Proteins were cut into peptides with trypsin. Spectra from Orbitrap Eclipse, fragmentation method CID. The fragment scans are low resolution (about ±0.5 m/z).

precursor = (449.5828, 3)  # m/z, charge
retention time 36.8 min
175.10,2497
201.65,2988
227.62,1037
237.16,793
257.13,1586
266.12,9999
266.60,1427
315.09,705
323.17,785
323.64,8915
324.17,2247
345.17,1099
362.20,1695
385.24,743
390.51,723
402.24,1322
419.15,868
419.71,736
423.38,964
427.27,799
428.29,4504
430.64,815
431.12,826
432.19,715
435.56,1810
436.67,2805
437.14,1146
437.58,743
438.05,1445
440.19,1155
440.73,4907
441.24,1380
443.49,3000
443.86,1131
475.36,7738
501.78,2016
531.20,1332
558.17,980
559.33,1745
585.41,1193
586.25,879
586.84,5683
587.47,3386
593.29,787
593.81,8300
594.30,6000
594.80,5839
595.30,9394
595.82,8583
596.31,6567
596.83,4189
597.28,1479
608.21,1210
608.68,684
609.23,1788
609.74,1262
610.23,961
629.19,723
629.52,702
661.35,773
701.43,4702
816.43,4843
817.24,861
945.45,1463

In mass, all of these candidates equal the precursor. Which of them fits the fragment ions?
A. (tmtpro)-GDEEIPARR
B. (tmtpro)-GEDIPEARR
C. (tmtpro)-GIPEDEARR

C fits best. Matched b and y ions per candidate: 7 for A, 11 for B and 13 for C.

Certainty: 0.99
Fragment matches:
175.10	y(1)
201.65	y(3)²⁺
266.12	y(4)²⁺
323.64	y(5)²⁺
362.20	b(1)
385.24	y(3)-NH3
402.24	y(3)
436.67	y(7)²⁺
443.49	p-H2O³⁺
475.36	b(2)
531.20	y(4)
586.84	b(8)²⁺
701.43	b(4)
816.43	b(5)
817.24	b(5) 13C
945.45	b(6)